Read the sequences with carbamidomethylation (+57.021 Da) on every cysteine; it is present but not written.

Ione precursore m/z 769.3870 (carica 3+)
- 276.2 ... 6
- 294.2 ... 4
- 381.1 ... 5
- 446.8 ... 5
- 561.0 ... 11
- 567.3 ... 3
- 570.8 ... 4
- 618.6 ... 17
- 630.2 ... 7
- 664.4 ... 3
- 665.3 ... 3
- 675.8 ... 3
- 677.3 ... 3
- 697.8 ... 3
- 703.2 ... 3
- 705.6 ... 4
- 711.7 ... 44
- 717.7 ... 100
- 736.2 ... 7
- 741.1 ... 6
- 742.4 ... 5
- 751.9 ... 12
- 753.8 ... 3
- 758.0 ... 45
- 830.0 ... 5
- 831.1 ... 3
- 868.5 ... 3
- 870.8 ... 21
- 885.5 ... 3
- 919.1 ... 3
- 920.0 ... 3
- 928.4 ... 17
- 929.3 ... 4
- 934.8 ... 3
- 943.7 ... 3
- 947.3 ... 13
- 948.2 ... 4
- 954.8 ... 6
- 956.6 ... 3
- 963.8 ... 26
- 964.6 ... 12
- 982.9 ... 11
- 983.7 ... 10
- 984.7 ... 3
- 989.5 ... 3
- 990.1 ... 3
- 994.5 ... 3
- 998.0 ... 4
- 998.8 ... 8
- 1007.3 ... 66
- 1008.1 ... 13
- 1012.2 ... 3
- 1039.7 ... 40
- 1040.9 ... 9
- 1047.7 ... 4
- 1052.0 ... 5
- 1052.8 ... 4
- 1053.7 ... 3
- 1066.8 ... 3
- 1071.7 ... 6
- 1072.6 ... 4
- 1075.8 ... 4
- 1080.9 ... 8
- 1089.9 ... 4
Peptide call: GVHSADFNKDDIDRLLESFK [99%]
Modified residues: none; Theoretical neutral mass: 2305.1339 Da; Mass error: +2.3 ppm; Matched intensity: 43%; Backbone bonds with an ion: 8 of 19; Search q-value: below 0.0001; Order not shown by the fragments: G1-V2, H3-D6, F7-K9, D13-R14, L15-F19
Labelled peaks: 561.0 [y9²⁺]; 567.3 [b6]; 618.6 [y10²⁺]; 675.8 [y11²⁺]; 717.7 [y18³⁺]; 736.2 [y6]; 870.8 [y14²⁺]; 928.4 [y15²⁺ or a9]; 963.8 [b17²⁺ or y16²⁺]; 989.5 [y8-H2O]; 1007.3 [y8]; 1080.9 [b19²⁺]

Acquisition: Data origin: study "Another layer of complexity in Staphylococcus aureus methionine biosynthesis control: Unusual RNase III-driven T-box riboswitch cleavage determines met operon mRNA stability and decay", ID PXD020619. Sample species: Staphylococcus aureus subsp. aureus str. Newman. Sample conditions: strain: Newman; material: cells; medium: chemically defined medium without methionine; treatment: methionine addition after methionine deprivation; dose: 10 mM methionine; time: 240 min after methionine addition; method: Orbitrap Elite, label-free. Digest: trypsin. Fragmentation type: CID. MS2 resolution: low (0.5 m/z tolerance).